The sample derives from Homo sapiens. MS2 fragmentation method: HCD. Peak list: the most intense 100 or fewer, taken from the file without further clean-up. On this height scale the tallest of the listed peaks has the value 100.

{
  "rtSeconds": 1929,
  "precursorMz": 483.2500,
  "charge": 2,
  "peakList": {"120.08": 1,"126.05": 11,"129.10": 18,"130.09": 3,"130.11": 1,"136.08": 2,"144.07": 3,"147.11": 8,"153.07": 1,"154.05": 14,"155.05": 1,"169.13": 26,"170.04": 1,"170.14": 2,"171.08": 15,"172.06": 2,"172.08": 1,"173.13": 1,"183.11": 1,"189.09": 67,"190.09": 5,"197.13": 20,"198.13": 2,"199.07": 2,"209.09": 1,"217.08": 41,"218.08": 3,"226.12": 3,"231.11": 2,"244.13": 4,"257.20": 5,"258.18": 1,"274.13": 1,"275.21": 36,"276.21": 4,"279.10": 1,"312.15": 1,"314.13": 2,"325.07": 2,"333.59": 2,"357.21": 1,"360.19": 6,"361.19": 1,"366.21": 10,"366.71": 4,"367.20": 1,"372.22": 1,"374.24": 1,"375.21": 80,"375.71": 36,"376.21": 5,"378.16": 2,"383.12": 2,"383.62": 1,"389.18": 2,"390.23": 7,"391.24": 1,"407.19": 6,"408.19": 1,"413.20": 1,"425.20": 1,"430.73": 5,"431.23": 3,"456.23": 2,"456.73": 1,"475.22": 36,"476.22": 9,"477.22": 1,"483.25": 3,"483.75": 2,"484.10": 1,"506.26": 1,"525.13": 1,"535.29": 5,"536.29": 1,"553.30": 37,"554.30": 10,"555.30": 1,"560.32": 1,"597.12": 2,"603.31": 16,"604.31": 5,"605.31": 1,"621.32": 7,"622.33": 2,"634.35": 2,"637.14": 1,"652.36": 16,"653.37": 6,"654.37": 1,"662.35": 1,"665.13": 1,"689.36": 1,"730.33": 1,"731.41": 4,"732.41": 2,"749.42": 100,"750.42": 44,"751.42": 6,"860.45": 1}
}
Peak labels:
m/z 129.10: y_1-H2O
m/z 130.09: y_1-NH3
m/z 130.11: y_1-H2O 13C
m/z 136.08: immonium Y
m/z 147.11: y_1
m/z 169.13: int PV-CO
m/z 170.14: int PV-CO 13C
m/z 189.09: a_2
m/z 190.09: a_2 13C
m/z 197.13: int PV
m/z 198.13: int PV 13C
m/z 199.07: b_2-H2O
m/z 217.08: b_2
m/z 218.08: b_2 13C
m/z 244.13: int DK
m/z 257.20: y_2-H2O
m/z 258.18: y_2-NH3
m/z 275.21: y_2
m/z 276.21: y_2 13C
m/z 279.10: int YD
m/z 314.13: b_3
m/z 360.19: int PVY
m/z 361.19: int PVY 13C
m/z 366.21: y_6-H2O(2+)
m/z 366.71: y_6-H2O(2+) 13C
m/z 372.22: y_3-H2O
m/z 375.21: y_6(2+)
m/z 375.71: y_6(2+) 13C
m/z 376.21: y_6(2+) 13C2
m/z 378.16: int VYD
m/z 390.23: y_3
m/z 391.24: y_3 13C
m/z 407.19: int YDK
m/z 408.19: int YDK 13C
m/z 413.20: b_4
m/z 430.73: y_7-H2O(2+)
m/z 431.23: y_7-H2O(2+) 13C
m/z 475.22: int PVYD
m/z 476.22: int PVYD 13C
m/z 477.22: int PVYD 13C2
m/z 483.25: precursor(2+)
m/z 483.75: precursor(2+) 13C
m/z 506.26: int VYDK
m/z 535.29: y_4-H2O
m/z 536.29: y_4-H2O 13C
m/z 553.30: y_4
m/z 554.30: y_4 13C
m/z 555.30: y_4 13C2
m/z 603.31: int PVYDK
m/z 604.31: int PVYDK 13C
m/z 605.31: int PVYDK 13C2
m/z 634.35: y_5-H2O
m/z 652.36: y_5
m/z 653.37: y_5 13C
m/z 654.37: y_5 13C2
m/z 731.41: y_6-H2O
m/z 732.41: y_6-H2O 13C
m/z 749.42: y_6
m/z 750.42: y_6 13C
m/z 751.42: y_6 13C2
m/z 860.45: y_7-H2O
Assignment: SEPVYDKK
How sure: 0.99
Elemental formula: C43H68N10O15; Precursor mass error: -1.2 ppm; Intensity explained: 89%; Cleavages seen: 6 of 7; Protein match: Transcription factor RelB (RELB, Q01201); Position in protein: 289-296; Residues the ladder does not order: S1-E2